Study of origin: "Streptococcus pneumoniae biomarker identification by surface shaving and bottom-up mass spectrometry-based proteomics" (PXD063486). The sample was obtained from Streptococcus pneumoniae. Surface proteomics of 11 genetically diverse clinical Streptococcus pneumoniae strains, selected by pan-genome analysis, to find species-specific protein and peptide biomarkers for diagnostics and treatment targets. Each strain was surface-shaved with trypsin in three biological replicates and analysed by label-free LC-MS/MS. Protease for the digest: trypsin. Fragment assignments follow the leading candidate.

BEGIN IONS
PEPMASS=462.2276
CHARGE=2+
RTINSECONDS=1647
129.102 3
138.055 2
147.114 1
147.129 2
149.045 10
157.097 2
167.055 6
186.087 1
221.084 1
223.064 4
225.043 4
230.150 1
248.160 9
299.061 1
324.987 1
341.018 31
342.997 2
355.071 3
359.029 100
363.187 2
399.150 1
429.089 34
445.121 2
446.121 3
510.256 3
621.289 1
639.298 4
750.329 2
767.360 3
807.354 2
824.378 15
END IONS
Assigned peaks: y1 at 147.114, y2 at 248.160, y3 at 363.187, y4 at 510.256, y5 at 639.298, y6 at 767.360, y7 at 824.378, b2 at 157.097, y2-H2O at 230.150, y5-H2O at 621.289, y6-NH3 at 750.329, y7-NH3 at 807.354, a2 at 129.102
Sequence: VGQEFDTK (prob. 99%)
Modifications: none; Calculated mass: 922.4396 Da; Matched intensity: 19%; Protein's organism: Streptococcus pneumoniae; Precursor neutral mass: 922.441 Da; Cleavage: one end was not made by the enzyme; Order taken from the database: none